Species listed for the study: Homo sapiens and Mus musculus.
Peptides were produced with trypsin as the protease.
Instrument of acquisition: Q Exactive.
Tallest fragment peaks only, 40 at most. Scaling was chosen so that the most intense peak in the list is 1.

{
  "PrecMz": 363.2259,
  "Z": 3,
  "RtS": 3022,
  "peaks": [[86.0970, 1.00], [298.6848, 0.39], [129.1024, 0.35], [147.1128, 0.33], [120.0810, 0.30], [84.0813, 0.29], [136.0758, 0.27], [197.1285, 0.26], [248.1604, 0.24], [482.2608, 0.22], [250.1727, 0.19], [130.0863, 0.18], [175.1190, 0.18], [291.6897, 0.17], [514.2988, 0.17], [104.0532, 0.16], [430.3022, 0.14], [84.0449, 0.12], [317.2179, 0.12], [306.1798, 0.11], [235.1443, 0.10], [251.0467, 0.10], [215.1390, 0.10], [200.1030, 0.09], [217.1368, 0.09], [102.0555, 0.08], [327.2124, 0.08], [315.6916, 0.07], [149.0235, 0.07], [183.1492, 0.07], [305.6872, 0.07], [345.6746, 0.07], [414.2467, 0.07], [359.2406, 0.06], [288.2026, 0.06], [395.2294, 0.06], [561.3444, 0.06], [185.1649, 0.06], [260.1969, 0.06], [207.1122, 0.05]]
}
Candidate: RKEIMLGLK
Confidence: confident
Modified residues: none
Calculated monoisotopic mass: 1086.6583 Da
Error: -2.3 ppm
Share of listed intensity explained: 44%
Bond coverage: 6 of 8
Identified fragments: 84.0449 immonium E-H2O | 84.0813 immonium K-NH3 | 86.0970 immonium L/I | 102.0555 immonium E | 104.0532 immonium M | 129.1024 y1-H2O | 130.0863 y1-NH3 | 147.1128 y1 | 260.1969 y2 | 317.2179 y3 | 414.2467 b3 | 430.3022 y4 | 561.3444 y5